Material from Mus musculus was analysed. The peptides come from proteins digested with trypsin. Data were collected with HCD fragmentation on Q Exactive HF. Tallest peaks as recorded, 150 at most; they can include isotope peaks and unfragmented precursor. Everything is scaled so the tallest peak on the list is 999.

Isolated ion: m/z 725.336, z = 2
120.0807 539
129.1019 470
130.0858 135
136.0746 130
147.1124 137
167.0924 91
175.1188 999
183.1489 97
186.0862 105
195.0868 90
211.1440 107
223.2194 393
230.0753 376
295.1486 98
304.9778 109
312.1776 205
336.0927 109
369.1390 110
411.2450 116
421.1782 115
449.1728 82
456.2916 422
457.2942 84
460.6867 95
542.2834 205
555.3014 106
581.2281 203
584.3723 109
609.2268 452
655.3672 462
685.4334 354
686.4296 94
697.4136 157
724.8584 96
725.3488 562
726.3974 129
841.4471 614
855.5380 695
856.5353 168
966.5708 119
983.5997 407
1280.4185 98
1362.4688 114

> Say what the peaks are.
175.1188 y1
312.1776 y2
411.2450 y3
542.2834 y4
655.3672 y5
841.4471 y6
609.2268 b6
295.1486 y2-NH3
581.2281 a6

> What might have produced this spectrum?
(pyro)-QTSDGHWLMVHR (confidence 0.99)